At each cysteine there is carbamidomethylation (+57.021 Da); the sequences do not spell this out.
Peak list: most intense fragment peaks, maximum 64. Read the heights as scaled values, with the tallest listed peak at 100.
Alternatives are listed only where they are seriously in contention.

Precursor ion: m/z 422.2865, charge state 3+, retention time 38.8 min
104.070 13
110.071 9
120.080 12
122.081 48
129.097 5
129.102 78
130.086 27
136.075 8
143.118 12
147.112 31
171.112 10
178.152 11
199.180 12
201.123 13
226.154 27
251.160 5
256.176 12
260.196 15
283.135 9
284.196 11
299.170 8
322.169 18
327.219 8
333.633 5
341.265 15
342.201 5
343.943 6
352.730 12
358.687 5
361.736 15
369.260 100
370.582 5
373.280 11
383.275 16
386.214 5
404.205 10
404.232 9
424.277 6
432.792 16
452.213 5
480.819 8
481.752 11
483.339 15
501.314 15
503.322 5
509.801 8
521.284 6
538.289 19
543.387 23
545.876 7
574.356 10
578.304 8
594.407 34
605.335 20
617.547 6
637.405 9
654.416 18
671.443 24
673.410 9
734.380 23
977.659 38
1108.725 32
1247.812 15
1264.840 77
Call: RVLPKQGILLK (0.99)
Modifications: none; Elemental formula: C59H109N17O13; Precursor mass error: -1.1 ppm; Intensity explained: 49%; Source protein: Vezatin (VEZT, Q9HBM0); Organism: Homo sapiens; Neutral mass: 1263.838 Da
Ions assigned:
120.080: b(2)-NH3++
129.102: y(1)-H2O
130.086: y(1)-NH3
147.112: y(1)
256.176: b(2)
260.196: y(2)
284.196: internal GIL
299.170: internal QGI
341.265: a(3)
352.730: b(6)-H2O++
361.736: b(6)++
369.260: b(3)
373.280: y(3)
543.387: y(5)
594.407: b(5)
637.405: internal PKQGIL
654.416: y(6)-NH3
671.443: y(6)
1264.840: p

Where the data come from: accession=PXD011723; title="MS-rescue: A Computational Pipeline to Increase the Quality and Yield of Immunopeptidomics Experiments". The analysed material came from Homo sapiens. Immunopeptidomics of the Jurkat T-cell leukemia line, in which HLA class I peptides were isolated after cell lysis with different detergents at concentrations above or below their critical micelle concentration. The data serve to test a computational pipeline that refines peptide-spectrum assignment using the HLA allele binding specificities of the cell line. The experiment did not involve protease digestion of the sample. MS used: Orbitrap Fusion Lumos.